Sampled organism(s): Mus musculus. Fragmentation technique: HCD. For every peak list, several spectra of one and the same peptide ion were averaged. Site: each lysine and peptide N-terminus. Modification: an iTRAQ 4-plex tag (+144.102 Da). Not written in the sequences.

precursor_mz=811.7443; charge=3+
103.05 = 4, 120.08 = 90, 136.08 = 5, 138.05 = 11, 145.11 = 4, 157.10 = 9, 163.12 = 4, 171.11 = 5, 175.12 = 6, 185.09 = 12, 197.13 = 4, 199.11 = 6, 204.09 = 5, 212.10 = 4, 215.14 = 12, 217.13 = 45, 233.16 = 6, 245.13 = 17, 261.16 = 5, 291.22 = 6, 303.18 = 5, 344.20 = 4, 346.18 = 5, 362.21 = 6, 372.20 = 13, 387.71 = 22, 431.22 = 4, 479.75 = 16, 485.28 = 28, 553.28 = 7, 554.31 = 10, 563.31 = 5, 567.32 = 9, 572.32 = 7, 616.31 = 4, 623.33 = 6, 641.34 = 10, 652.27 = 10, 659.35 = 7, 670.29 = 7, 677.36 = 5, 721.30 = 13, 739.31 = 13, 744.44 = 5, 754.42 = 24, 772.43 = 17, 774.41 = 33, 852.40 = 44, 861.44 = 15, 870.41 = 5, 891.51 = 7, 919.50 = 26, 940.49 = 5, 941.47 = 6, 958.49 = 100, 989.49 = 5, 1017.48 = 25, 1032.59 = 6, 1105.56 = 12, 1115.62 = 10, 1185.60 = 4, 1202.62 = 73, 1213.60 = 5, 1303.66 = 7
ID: SAS(ph)LSSLFITPFPSPNSSLTR
How sure: highly likely
Mods: phosphorylation on S3; Molecular formula: C103[13C]3H170N26[15N]O36P; Calculated mass: 2432.2110 Da; From protein: Folliculin-interacting protein 1 (Fnip1, Q68FD7); Residues: 259-279; Stretches of unproven order: S1-A2, S3-S5, S6-L7, S17-T20
Peak identities: 120.08 is Imm-F, 145.11 is whole tag, 157.10 is int(PS-CO), 171.11 is int(TP-CO), 175.12 is y1, 185.09 is int(PS), 197.13 is int(IT-H2O), 199.11 is int(TP), 212.10 is int(PN), 215.14 is int(IT), 217.13 is int(PF-CO), 233.16 is int(LF-CO), 245.13 is int(PF), 261.16 is int(LF), 303.18 is b2, 344.20 is int(FIT-H2O), 346.18 is int(TPF), 362.21 is int(FIT), 372.20 is b3-H3PO4, 387.71 is y7++, 431.22 is y8++, 479.75 is y9++, 485.28 is b4-H3PO4, 553.28 is y10++, 563.31 is y5, 572.32 is b5-H3PO4, 659.35 is b6-H3PO4, 670.29 is b5, 677.36 is y6, 739.31 is b6-H2O, 772.43 is b7-H3PO4, 774.41 is y7, 852.40 is b7-H2O, 861.44 is y8, 870.41 is b7, 919.50 is b8-H3PO4, 940.49 is y9-H2O, 941.47 is y9-NH3, 958.49 is y9, 989.49 is a8, 1017.48 is b8, 1032.59 is b9-H3PO4, 1105.56 is y10, 1202.62 is y11, 1213.60 is b10-H2O, 1303.66 is y12